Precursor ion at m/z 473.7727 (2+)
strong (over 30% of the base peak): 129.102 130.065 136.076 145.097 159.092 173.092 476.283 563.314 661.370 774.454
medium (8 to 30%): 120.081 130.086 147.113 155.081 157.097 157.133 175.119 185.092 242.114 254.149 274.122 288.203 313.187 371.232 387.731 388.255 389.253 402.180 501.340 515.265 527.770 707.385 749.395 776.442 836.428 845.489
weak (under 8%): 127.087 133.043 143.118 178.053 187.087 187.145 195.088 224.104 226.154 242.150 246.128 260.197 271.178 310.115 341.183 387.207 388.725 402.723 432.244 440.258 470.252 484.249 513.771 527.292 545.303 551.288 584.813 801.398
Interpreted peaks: y(1)-H2O at 129.102; y(1)-NH3 at 130.086; immonium C(cam) at 133.043; a(2) at 145.097; y(1) at 147.113; b(2)-H2O at 155.081; b(2) at 173.092; y(2) at 260.197; y(3)-NH3 at 371.232; LC[+57.0215]L internal at 387.207; y(6) 2+ at 387.731; y(3) at 388.255; C[+57.0215]LQ internal at 402.180; y(4) at 501.340; LC[+57.0215]LQ internal at 515.265; y(5) at 661.370; y(6) at 774.454; y(7) at 845.489
Match: TALC[+57.0215]LQIK
Probability: 99%
Lower-ranked matches: -
Modifications: carbamidomethylation on C4
Molecular formula: C41H75N11O12S
Error: -0.9 ppm
Matched intensity: 46%
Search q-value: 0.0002
Organism: Dicentrarchus labrax

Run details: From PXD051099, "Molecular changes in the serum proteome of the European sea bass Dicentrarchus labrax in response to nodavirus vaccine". The specimen is from Dicentrarchus labrax. Conditions of this sample: material: blood serum. The enzyme used for digestion was trypsin. Source instrument: Orbitrap Exploris 480.